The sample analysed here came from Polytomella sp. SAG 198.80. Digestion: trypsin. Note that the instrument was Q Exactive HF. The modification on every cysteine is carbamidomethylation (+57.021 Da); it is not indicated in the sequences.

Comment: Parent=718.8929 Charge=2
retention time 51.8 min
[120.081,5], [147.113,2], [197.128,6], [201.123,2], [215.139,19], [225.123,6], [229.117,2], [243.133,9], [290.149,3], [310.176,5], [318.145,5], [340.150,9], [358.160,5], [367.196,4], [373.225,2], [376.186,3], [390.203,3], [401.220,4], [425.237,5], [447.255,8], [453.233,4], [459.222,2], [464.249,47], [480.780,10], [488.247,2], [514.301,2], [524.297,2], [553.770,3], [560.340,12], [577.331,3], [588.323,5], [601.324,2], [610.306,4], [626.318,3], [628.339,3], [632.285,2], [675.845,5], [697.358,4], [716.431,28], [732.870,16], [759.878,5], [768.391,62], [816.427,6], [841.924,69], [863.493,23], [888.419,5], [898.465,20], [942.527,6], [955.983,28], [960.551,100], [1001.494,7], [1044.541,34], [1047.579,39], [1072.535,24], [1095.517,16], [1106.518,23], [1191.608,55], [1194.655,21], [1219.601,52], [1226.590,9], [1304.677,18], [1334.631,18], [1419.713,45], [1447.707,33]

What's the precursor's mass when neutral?
Computed: 1435.771 Da. Method: (m/z − 1.00728) × 2.

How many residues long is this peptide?
13 residues in total.

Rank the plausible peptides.
ELFSPFGVINSVK
Assignment confidence: 99%

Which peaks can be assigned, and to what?
120.081 = imm(F), 147.113 = y1, 215.139 = a2, 225.123 = b2-18, 243.133 = b2, 390.203 = b3, 401.220 = int. PFGV, 447.255 = y4, 459.222 = b4-18, 480.780 = y9(2+), 514.301 = int. PFGVI, 524.297 = y10(2+), 560.340 = y5, 716.431 = y7, 863.493 = y8, 942.527 = y9-18, 960.551 = y9, 1047.579 = y10, 1191.608 = b11, 1194.655 = y11

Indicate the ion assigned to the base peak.
Ion y9 is the peak at m/z 960.551: the last 9 residues (PFGVINSVK), charge 1+.

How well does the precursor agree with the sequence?
Calculation gives m/z 718.8928, hence an error of +0.1 ppm.